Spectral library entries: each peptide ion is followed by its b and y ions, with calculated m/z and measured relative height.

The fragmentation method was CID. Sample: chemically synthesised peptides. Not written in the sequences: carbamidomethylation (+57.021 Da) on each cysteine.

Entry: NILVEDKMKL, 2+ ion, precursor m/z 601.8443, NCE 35
228.134(31)[b2] 260.197(10)[y2]
341.218(51)[b3] 382.205(1)[y6^2]
391.237(6)[y3] 406.729(1)[b7^2]
431.739(2)[y7^2] 440.287(16)[b4]
472.250(3)[b8^2] 488.281(40)[y8^2]
519.332(30)[y4] 536.297(8)[b9^2]
569.329(7)[b5] 634.359(14)[y5]
684.356(10)[b6] 763.402(53)[y6]
812.451(6)[b7] 862.470(77)[y7]
943.492(33)[b8] 975.554(100)[y8]
1071.587(4)[b9] 1088.638(1)[y9]

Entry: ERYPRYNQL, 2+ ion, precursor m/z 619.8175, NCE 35
260.160(1)[y2] 286.151(7)[b2]
347.188(1)[y5^2] 351.688(2)[b5^2]
374.203(1)[y3] 395.714(1)[y6^2]
433.219(1)[b6^2] 449.214(3)[b3]
477.246(1)[y7^2] 490.241(8)[b7^2]
537.267(3)[y4] 546.267(7)[b4]
554.270(15)[b8^2] 555.296(100)[y8^2]
693.368(1)[y5] 702.368(2)[b5]
790.421(13)[y6] 865.432(1)[b6]
953.484(15)[y7] 979.474(1)[b7]
1107.533(1)[b8] 1109.585(1)[y8]

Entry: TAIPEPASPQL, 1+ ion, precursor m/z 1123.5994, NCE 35
357.213(6)[y3] 383.229(1)[b4]
444.245(3)[y4] 512.271(1)[b5]
515.282(1)[y5] 609.324(1)[b6]
612.335(48)[y6] 680.361(3)[b7]
741.378(1)[y7] 767.393(24)[b8]
838.430(100)[y8] 864.446(1)[b9]
951.515(18)[y9] 992.505(6)[b10]
1022.552(1)[y10]

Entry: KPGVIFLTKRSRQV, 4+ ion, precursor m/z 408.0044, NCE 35
118.086(1)[y1] 142.092(1)[b3^2]
226.155(1)[b2] 245.143(1)[y4^2]
246.145(1)[y2] 248.168(1)[b5^2]
283.176(1)[b3] 292.179(1)[y7^3]
321.702(1)[b6^2] 323.193(1)[y5^2]
329.873(4)[y8^3] 378.244(1)[b7^2]
378.896(24)[y9^3] 380.913(1)[b10^3]
382.245(6)[b4] 387.241(2)[y6^2]
402.246(1)[y3] 416.591(2)[y10^3]
428.768(1)[b8^2] 437.764(20)[y7^2]
461.958(1)[b12^3] 468.621(5)[y12^3]
489.278(1)[y4] 492.816(1)[b9^2]
494.307(33)[y8^2] 495.329(10)[b5]
500.972(100)[y13^3] 567.841(23)[y9^2]
614.382(1)[b11^2] 624.383(5)[y10^2]
642.397(2)[b6] 645.379(1)[y5]
673.917(1)[y11^2] 692.433(1)[b12^2]
702.428(4)[y12^2] 755.481(1)[b7]
756.462(1)[b13^2] 856.529(1)[b8]
874.522(1)[y7]

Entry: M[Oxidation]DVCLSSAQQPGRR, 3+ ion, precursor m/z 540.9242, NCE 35
166.114(1)[y2^2] 175.119(2)[y1]
194.624(1)[y3^2] 243.151(1)[y4^2]
263.070(8)[b2] 307.180(1)[y5^2]
331.220(1)[y2] 362.138(20)[b3]
371.209(1)[y6^2] 388.242(3)[y3]
406.728(4)[y7^2] 450.244(12)[y8^2]
485.294(5)[y4] 493.760(45)[y9^2]
522.169(19)[b4] 550.302(25)[y10^2]
613.353(1)[y5] 630.317(100)[y11^2]
635.253(3)[b5] 679.852(47)[y12^2]
722.285(2)[b6] 723.827(4)[b13^2]
737.365(19)[y13^2] 741.411(1)[y6]
809.317(1)[b7] 812.449(1)[y7]
880.354(1)[b8] 899.481(1)[y8]
986.513(1)[y9] 1008.412(1)[b9]
1136.471(1)[b10] 1233.524(1)[b11]

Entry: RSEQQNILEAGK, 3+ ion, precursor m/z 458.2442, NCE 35
138.089(1)[y3^2] 147.113(1)[y1]
187.095(1)[b3^2] 202.611(1)[y4^2]
204.134(2)[y2] 244.140(3)[b2]
251.124(3)[b4^2] 259.153(5)[y5^2]
275.171(4)[y3] 315.154(13)[b5^2]
315.695(13)[y6^2] 372.175(20)[b6^2]
372.716(14)[y7^2] 373.183(14)[b3]
404.214(15)[y4] 428.717(100)[b7^2]
436.745(6)[y8^2] 485.259(5)[b8^2]
500.775(1)[y9^2] 501.242(7)[b4]
517.298(83)[y5] 549.781(4)[b9^2]
565.296(1)[y10^2] 585.299(3)[b10^2]
608.812(1)[y11^2] 613.810(1)[b11^2]
629.300(4)[b5] 630.382(13)[y6]
743.343(13)[b6] 744.425(16)[y7]
856.427(2)[b7] 872.484(1)[y8]
969.511(1)[b8] 1098.554(1)[b9]

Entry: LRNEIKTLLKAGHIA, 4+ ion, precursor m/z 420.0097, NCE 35
199.113(4)[y4^2] 199.455(4)[y6^3]
203.139(3)[y2] 234.632(3)[y5^2]
237.150(1)[y7^3] 252.157(1)[b6^3]
257.143(1)[b4^2] 270.192(1)[b2]
274.845(1)[y8^3] 298.679(2)[y6^2]
308.527(1)[y9^3] 340.198(2)[y3]
351.226(2)[y10^3] 355.221(3)[y7^2]
361.229(4)[b9^3] 377.732(3)[b6^2]
384.235(33)[b3] 388.920(29)[y11^3]
397.219(17)[y4] 411.763(18)[y8^2]
427.606(3)[b11^3] 428.256(4)[b7^2]
431.934(1)[y12^3] 462.287(6)[y9^2]
468.257(9)[y5] 469.949(1)[y13^3]
484.798(6)[b8^2] 492.300(100)[b13^3]
513.278(19)[b4] 521.982(2)[y14^3]
526.335(7)[y10^2] 529.995(9)[b14^3]
541.340(5)[b9^2] 596.352(2)[y6]
605.388(5)[b10^2] 626.362(10)[b5]
640.906(1)[b11^2] 647.398(1)[y12^2]
669.417(1)[b12^2] 704.420(1)[y13^2]
709.436(1)[y7] 737.946(1)[b13^2]
754.457(5)[b6] 794.488(1)[b14^2]
822.520(1)[y8] 855.505(1)[b7]
923.567(1)[y9] 968.589(1)[b8]
1081.673(1)[b9]

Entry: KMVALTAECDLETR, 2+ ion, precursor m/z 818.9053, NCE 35
260.143(3)[b2] 276.167(12)[y2]
358.212(1)[b7^2] 359.211(6)[b3]
405.209(7)[y3] 430.248(9)[b4]
497.219(2)[y8^2] 518.293(26)[y4]
543.332(25)[b5] 560.262(2)[b10^2]
604.285(2)[y10^2] 633.320(8)[y5]
639.803(3)[y11^2] 644.380(18)[b6]
681.326(3)[b12^2] 689.338(5)[y12^2]
715.417(15)[b7] 793.351(31)[y6]
844.460(11)[b8] 922.393(39)[y7]
993.431(59)[y8] 1004.490(3)[b9]
1094.478(100)[y9] 1119.517(20)[b10]
1207.562(36)[y10] 1232.601(6)[b11]
1278.599(36)[y11] 1361.644(16)[b12]
1377.668(25)[y12] 1462.692(4)[b13]
1508.708(13)[y13]

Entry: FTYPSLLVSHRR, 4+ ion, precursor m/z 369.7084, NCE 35
111.078(1)[y2^3] 166.114(1)[y2^2]
175.119(5)[y1] 218.798(2)[y5^3]
234.643(1)[y3^2] 249.123(6)[b2]
256.493(21)[y6^3] 278.159(10)[y4^2]
294.187(10)[y7^3] 323.198(2)[y8^3]
327.693(53)[y5^2] 331.220(1)[y2]
355.549(7)[y9^3] 384.235(100)[y6^2]
409.903(15)[y10^3] 412.187(7)[b3]
434.572(1)[b11^3] 440.777(28)[y7^2]
443.586(2)[y11^3] 468.279(6)[y3]
484.293(4)[y8^2] 509.239(3)[b4]
532.820(5)[y9^2] 555.311(1)[y4]
573.303(1)[b10^2] 596.271(11)[b5]
614.352(1)[y10^2] 651.354(1)[b11^2]
654.379(1)[y5] 664.875(1)[y11^2]
709.356(8)[b6] 767.464(1)[y6]
822.440(1)[b7]

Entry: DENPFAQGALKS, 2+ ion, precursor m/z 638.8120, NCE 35
234.145(14)[y2] 245.077(18)[b2]
302.177(1)[y6^2] 347.229(8)[y3]
359.120(21)[b3] 411.229(1)[y8^2]
418.266(3)[y4] 456.173(4)[b4]
459.756(11)[y9^2] 475.287(22)[y5]
516.777(46)[y10^2] 581.299(3)[y11^2]
586.291(39)[b11^2] 603.241(28)[b5]
603.346(28)[y6] 674.278(44)[b6]
674.383(44)[y7] 802.337(28)[b7]
821.452(7)[y8] 859.358(6)[b8]
918.504(85)[y9] 930.395(21)[b9]
1032.547(24)[y10] 1043.479(100)[b10]
1171.574(1)[b11]

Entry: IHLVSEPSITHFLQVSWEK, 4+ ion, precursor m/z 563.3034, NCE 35
182.621(1)[b3^2] 232.155(1)[b4^2]
251.150(4)[b2] 275.137(1)[y4^2]
275.671(1)[b5^2] 276.155(1)[y2]
324.671(1)[y5^2] 340.192(4)[b6^2]
364.234(3)[b3] 388.701(3)[y6^2]
388.719(3)[b7^2] 391.873(1)[y9^3]
425.556(1)[y10^3] 432.235(4)[b8^2]
445.243(1)[y7^2] 454.579(1)[b12^3]
462.235(2)[y3] 463.250(7)[y11^3]
463.303(7)[b4] 492.261(3)[y12^3]
492.273(3)[b13^3] 518.777(12)[y8^2]
524.612(100)[y13^3] 534.959(17)[b14^3]
539.301(1)[b10^2] 549.267(9)[y4]
550.335(10)[b5] 567.626(1)[y14^3]
567.982(1)[b15^3] 596.993(3)[b16^3]
607.830(1)[b11^2] 629.660(1)[y16^3]
637.830(4)[y10^2] 648.335(8)[y5]
659.019(1)[b17^3] 667.354(2)[y17^3]
679.377(29)[b6] 681.364(6)[b12^2]
694.372(5)[y11^2] 702.034(1)[b18^3]
713.041(1)[y18^3] 737.888(12)[y12^2]
737.906(12)[b13^2] 776.394(5)[y6]
776.430(5)[b7] 786.414(25)[y13^2]
801.936(7)[b14^2] 850.936(1)[y14^2]
851.470(1)[b15^2] 863.462(1)[b8]
889.478(1)[y7] 894.452(1)[y15^2]
894.986(1)[b16^2] 943.986(1)[y16^2]
976.546(1)[b9] 988.025(1)[b17^2]
1000.528(1)[y17^2] 1036.546(1)[y8]
1077.594(1)[b10] 1274.653(1)[y10]

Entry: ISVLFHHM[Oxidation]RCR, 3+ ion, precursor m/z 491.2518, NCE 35
175.119(2)[y1] 201.123(9)[b2]
246.129(1)[y3^2] 300.192(4)[b3]
319.647(3)[y4^2] 335.150(1)[y2]
349.205(1)[b6^2] 388.176(7)[y5^2]
413.276(4)[b4] 456.706(17)[y6^2]
530.240(35)[y7^2] 560.344(2)[b5]
569.303(1)[b9^2] 586.782(49)[y8^2]
636.316(90)[y9^2] 638.286(2)[y4]
679.832(100)[y10^2] 697.403(3)[b6]
834.462(2)[b7]